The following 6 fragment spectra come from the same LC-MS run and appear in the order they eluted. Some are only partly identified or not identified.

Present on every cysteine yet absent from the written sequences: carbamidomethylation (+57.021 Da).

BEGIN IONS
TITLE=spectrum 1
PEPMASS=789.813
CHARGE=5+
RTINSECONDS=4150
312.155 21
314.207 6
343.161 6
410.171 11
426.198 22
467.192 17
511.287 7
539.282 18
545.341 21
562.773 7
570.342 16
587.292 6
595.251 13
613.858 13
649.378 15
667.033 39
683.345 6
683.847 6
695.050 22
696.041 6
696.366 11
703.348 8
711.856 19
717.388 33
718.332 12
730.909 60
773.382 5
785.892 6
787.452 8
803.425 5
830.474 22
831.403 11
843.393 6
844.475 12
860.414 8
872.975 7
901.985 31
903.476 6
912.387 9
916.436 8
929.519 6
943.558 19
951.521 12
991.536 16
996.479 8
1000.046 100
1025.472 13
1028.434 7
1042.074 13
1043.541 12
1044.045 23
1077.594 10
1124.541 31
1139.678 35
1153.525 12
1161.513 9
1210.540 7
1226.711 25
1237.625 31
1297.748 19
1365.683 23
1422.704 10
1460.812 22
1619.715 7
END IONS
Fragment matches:
545.341: y4
717.388: y6 +GD
830.474: y7 +L
943.558: y8 +L
1139.678: y10 +PV
570.342: y10^2
1226.711: y11 +S
613.858: y11^2
1297.748: y12 +A
649.378: y12^2
1460.812: y13 +Y
730.909: y13^2
787.452: y14^2 +I
844.475: y15^2 +N
901.985: y16^2 +D
951.521: y17^2 +V
1000.046: y18^2 +P
667.033: y18^3
314.207: b3 +VLT
996.479: b9
1124.541: b10 +Q
562.773: b10^2
1237.625: b11 +I
1365.683: b12 +Q
683.345: b12^2
1422.704: b13 +G
711.856: b13^2
916.436: b16^2 +FFD
991.536: y18-NH3^2
703.348: b13-NH3^2
312.155: internal-PVD
343.161: internal-DNI
410.171: internal-FFD
426.198: internal-PVDN
467.192: internal-GFFD
539.282: internal-PVDNI
683.847: b12^2 iso1
Match: VLTMDLHADQIQGFFDIPVDNIYASPVLLGDLREK with an M+2 precursor (confidence 0.99)
Modified residues: none
Share of listed intensity explained: 75%

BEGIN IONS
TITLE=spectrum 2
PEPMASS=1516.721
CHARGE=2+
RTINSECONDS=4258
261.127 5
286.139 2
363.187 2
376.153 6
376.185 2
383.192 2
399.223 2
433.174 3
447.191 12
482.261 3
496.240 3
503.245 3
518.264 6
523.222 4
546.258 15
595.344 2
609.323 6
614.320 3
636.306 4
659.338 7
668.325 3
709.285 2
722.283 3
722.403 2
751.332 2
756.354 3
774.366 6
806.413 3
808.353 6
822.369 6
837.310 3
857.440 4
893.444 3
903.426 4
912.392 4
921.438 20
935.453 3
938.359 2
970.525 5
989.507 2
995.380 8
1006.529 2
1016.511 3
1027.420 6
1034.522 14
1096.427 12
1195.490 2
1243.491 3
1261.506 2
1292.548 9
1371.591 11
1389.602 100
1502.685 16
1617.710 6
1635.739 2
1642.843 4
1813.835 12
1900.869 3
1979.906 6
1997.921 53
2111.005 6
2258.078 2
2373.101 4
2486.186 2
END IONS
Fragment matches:
363.187: y3 +SEK
722.283: y6 +EDD
837.310: y7 +D
938.359: y8 +T
995.380: y9 +G
1096.427: y10 +T
1195.490: y11 +V
1292.548: y12 +P
1389.602: y13 +P
1502.685: y14 +I
1617.710: y15 +D
1813.835: y17 +PV
1900.869: y18 +S
1997.921: y19 +P
2111.005: y20 +L
2258.078: y21 +F
2373.101: y22 +D
2486.186: y23 +I
261.127: b2 +M[Oxidation]L
376.153: b3 +D
447.191: b4 +A
546.258: b5 +V
659.338: b6 +I
774.366: b7 +D
921.438: b8 +F
1034.522: b9 +L
1642.843: b15
1371.591: y13-H2O
1979.906: y19-H2O
383.192: b4-CH4SO
482.261: b5-CH4SO
595.344: b6-CH4SO
756.354: b7-H2O
857.440: b8-CH4SO
903.426: b8-H2O
970.525: b9-CH4SO
1016.511: b9-H2O
518.264: a5
893.444: a8
1006.529: a9
286.139: internal-DAV
376.185: internal-IDF
399.223: internal-LDAV
496.240: internal-PSPVD
609.323: internal-PSPVDI
Match: M[Oxidation]LDAVIDFLPSPVDIPPVTGTDEDDSEK with an M+1 precursor (confidence 0.99)
Modified residues: oxidation on M1
Share of listed intensity explained: 86%

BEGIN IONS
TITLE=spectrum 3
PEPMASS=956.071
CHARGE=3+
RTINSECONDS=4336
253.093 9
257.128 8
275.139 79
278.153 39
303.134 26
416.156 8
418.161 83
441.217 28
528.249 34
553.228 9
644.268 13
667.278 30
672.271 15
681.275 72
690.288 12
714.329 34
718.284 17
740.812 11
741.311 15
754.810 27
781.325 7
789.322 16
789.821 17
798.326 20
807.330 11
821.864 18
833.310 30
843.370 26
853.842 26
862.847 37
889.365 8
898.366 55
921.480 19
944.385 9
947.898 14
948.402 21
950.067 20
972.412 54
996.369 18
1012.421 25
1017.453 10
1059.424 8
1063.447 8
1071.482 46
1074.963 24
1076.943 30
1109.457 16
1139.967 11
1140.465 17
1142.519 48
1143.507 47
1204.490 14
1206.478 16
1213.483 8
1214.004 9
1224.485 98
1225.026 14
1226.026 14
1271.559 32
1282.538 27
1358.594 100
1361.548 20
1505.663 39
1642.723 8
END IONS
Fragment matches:
278.153: y2 +MK
441.217: y3 +Y
528.249: y4 +S
714.329: y5 +W
843.370: y6 +E
972.412: y7 +E
1071.482: y8 +V
1142.519: y9 +A
1271.559: y10 +E
1358.594: y11 +S
1505.663: y12 +F
1642.723: y13 +H
821.864: y13^2
1017.453: y16^2 +YLD
1074.963: y17^2 +D
1225.026: y19^2 +YH
1282.538: y20^2 +D
303.134: b2 +[Delta:H(2)C(2)]-EF
418.161: b3 +D
718.284: b5 +YH
833.310: b6 +D
996.369: b7 +Y
1109.457: b8 +L
1224.485: b9 +D
1361.548: b10 +H
681.275: b10^2
754.810: b11^2 +F
798.326: b12^2 +S
862.847: b13^2 +E
898.366: b14^2 +A
947.898: b15^2 +V
1012.421: b16^2 +E
1076.943: b17^2 +E
1206.478: b9-H2O
672.271: b10-H2O^2
789.322: b12-H2O^2
853.842: b13-H2O^2
889.365: b14-H2O^2
1204.490: b19-H2O^2
275.139: a2
690.288: a5
950.067: prec-H2O^3
253.093: internal-HD
416.156: internal-DYH
789.821: b12-H2O^2 iso1
948.402: b15^2 iso1
Match: [Delta:H(2)C(2)]-EFDYHDYLDHFSEAVEEWSYMK (confidence 0.70)

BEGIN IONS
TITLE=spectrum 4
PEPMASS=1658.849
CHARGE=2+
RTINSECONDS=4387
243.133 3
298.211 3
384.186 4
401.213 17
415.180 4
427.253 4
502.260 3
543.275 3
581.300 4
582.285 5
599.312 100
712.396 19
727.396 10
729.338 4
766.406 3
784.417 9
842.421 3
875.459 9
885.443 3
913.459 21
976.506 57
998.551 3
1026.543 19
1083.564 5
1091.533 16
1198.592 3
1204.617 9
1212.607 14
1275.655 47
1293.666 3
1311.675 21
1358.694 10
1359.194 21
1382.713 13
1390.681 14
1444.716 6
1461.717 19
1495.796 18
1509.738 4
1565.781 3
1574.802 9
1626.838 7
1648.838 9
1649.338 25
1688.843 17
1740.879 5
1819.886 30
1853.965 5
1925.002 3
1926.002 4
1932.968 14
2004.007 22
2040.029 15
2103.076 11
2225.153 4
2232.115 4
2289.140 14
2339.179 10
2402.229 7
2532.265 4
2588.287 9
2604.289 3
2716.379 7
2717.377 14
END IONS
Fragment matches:
401.213: y3 +PER
502.260: y4 +T
712.396: y6 +IP
875.459: y7 +Y
976.506: y8 +T
1091.533: y9 +D
1204.617: y10 +L
1275.655: y11 +A
1390.681: y12 +D
1461.717: y13 +A
1574.802: y14 +L
1688.843: y15 +N
1819.886: y16 +M
1932.968: y17 +I
2004.007: y18 +A
2103.076: y19 +V
2232.115: y20 +E
2289.140: y21 +G
2402.229: y22 +L
2588.287: y24 +GE
1444.716: y27^2 +GDK
1565.781: y29^2 +LE
298.211: b3 +LAL
427.253: b4 +E
727.396: b7 +GDK
784.417: b8 +G
913.459: b9 +E
1026.543: b10 +L
1083.564: b11 +G
1212.607: b12 +E
1311.675: b13 +V
1382.713: b14 +A
1495.796: b15 +I
1626.838: b16 +M
1740.879: b17 +N
1853.965: b18 +L
1925.002: b19 +A
2040.029: b20 +D
2339.179: b23 +ALD
2716.379: b26 +TYI
1358.694: b26^2
384.186: y3-NH3
582.285: y5-NH3
766.406: b8-H2O
1293.666: b13-H2O
998.551: a10
1648.838: prec-H2O^2
1649.338: prec-NH3^2
243.133: internal-LE
415.180: internal-LEGD
1359.194: b26^2 iso1
1926.002: b19 iso1
2717.377: b26 iso1
Match: LALEGDKGELGEVAIMNLADALDTYIPTPER with an M+2 precursor (confidence 0.99)
Modified residues: none
Share of listed intensity explained: 83%

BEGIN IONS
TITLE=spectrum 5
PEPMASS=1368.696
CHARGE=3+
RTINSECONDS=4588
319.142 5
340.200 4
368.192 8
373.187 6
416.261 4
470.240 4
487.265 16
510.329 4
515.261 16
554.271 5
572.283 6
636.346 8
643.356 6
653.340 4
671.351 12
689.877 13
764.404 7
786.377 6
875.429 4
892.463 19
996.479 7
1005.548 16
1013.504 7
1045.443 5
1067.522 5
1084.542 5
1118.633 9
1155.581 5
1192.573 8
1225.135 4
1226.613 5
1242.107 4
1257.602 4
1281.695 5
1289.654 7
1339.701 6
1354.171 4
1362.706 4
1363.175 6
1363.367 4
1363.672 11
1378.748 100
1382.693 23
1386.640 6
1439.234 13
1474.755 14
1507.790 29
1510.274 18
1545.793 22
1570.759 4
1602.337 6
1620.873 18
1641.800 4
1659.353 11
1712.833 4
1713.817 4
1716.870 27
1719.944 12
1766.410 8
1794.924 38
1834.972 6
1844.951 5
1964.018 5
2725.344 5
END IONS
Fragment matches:
416.261: y3 +LQR
636.346: y5 +GY
764.404: y6 +Q
892.463: y7 +Q
1005.548: y8 +I
1118.633: y9 +L
1281.695: y10 +Y
1378.748: y11 +P
689.877: y11^2
1507.790: y12 +E
1620.873: y13 +L
1719.944: y14 +V
1834.972: y15 +D
1964.018: y16 +E
1225.135: y20^2
1289.654: y21^2 +E
1354.171: y22^2 +E
1382.693: y23^2 +G
1439.234: y24^2 +I
1474.755: y25^2 +A
1510.274: y26^2 +A
1545.793: y27^2 +A
1602.337: y28^2 +L
1659.353: y29^2 +N
1716.870: y30^2 +D
1766.410: y31^2 +V
1794.924: y32^2 +G
319.142: b4
515.261: b6 +PV
572.283: b7 +G
671.351: b8 +V
786.377: b9 +D
1013.504: b11 +NL
1084.542: b12 +A
1155.581: b13 +A
1226.613: b14 +A
1339.701: b15 +I
1192.573: b24^2
1242.107: b25^2 +V
2725.344: b27 +LE
1363.175: b27^2
875.429: y7-NH3
554.271: b7-H2O
653.340: b8-H2O
996.479: b11-NH3
1067.522: b12-NH3
487.265: a6
643.356: a8
1363.672: b27^2 iso1
Match: FGGGPVGVDNLAAAIGEERDTIEDVLEPYLIQQGYLQR with an M+1 precursor (confidence 0.99)
Modified residues: none
Share of listed intensity explained: 90%

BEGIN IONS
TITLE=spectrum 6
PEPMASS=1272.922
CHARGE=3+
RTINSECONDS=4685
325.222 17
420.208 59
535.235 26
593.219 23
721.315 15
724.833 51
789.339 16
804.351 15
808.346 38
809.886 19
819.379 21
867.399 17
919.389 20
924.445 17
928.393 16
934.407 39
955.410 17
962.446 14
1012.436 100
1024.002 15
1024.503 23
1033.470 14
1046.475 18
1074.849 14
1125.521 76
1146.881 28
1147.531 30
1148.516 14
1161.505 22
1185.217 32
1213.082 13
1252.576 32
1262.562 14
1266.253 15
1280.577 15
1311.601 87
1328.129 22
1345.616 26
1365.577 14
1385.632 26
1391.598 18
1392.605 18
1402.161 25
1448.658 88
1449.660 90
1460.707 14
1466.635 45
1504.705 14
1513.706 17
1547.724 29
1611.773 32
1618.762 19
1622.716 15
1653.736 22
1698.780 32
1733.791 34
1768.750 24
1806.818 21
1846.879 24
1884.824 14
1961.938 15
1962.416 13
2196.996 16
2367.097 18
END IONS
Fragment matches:
420.208: y4
535.235: y5 +D
721.315: y6 +W
808.346: y7 +S
955.410: y8 +F
1012.436: y9 +G
1125.521: y10 +L
1311.601: y11 +W
1448.658: y12 +H
724.833: y12^2
1547.724: y13 +V
1618.762: y14 +A
809.886: y14^2
1733.791: y15 +D
867.399: y15^2
1846.879: y16 +I
1024.002: y18^2 +SI
1449.660: y25^2
1513.706: y26^2 +K
1611.773: y28^2 +PV
593.219: b5
789.339: b7 +PV
1046.475: b9 +KE
1161.505: b10 +D
1262.562: b11 +T
1391.598: b12 +E
1653.736: b14 +YV
1768.750: b15 +D
928.393: b16^2 +S
2196.996: b19 +IID
2367.097: b21 +AV
1252.576: b22^2 +H
1345.616: b23^2 +W
1402.161: b24^2 +L
1504.705: y26-H2O^2
919.389: b16-H2O^2
1266.253: prec-H2O^3
325.222: internal-PVK
1024.503: y18^2 iso1
1392.605: b12 iso1
Match: FDDTNPVKEDTEYVDSIIDAVHWLGFSWDSEGK with an M+2 precursor (confidence 0.99)
Modified residues: none
Share of listed intensity explained: 72%

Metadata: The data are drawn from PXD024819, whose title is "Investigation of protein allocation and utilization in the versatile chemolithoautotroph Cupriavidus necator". The sample under study is from Cupriavidus necator H16. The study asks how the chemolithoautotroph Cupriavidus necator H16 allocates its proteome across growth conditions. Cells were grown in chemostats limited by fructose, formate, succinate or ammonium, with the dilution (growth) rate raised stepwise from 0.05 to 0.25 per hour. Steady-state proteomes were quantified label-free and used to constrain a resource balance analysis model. Sample conditions: strain: H16 (DSM 428); genome: GCA_000009285.2; material: whole cells; setting: chemostat steady state; medium: minimal medium, ammonium limitation (fructose carbon source); dilution rate: 0.20 per hour. Proteolytic enzyme: trypsin. Acquired on Q Exactive HF with HCD.